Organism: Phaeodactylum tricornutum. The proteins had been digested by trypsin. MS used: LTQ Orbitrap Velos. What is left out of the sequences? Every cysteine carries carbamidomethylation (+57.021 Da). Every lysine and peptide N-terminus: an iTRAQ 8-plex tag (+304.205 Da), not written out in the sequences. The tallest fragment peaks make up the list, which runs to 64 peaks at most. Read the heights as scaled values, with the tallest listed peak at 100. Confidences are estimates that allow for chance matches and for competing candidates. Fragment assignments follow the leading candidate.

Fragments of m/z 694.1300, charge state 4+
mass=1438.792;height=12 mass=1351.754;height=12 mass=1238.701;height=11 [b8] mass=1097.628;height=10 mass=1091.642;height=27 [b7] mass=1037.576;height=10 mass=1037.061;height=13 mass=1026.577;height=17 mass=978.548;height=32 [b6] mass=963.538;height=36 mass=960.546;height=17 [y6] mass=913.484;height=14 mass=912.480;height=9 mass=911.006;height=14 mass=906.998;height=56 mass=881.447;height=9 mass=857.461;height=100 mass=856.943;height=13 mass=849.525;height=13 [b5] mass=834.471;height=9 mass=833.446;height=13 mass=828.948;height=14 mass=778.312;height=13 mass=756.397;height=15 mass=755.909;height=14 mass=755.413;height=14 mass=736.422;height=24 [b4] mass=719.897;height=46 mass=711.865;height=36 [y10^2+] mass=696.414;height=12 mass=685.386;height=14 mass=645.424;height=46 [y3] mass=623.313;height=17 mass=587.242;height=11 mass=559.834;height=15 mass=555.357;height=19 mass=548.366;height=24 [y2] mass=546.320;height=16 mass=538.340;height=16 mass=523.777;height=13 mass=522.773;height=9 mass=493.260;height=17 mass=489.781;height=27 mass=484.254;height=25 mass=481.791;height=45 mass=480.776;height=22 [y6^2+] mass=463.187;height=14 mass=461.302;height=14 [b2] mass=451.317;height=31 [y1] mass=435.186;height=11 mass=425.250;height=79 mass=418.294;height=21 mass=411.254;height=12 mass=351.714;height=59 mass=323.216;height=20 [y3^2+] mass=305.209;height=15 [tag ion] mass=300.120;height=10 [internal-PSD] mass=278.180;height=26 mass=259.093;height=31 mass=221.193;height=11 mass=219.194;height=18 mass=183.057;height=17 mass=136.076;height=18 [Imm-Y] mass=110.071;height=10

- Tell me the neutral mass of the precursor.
  First m/z − 1.00728, then × 4: 2772.491 Da.

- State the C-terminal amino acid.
  It is lysine (K).

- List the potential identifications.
  GVFQLELFLPSDYPM[+15.9949]APPK, 0.99

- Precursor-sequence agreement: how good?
  The calculated m/z comes out at 694.1328, for an error of -4.1 ppm.

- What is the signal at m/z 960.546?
  m/z 960.546 is due to y6, that is, the last 6 residues (PMAPPK), charge 1+.

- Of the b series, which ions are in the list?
  b2, b4, b5, b6, b7 and b8.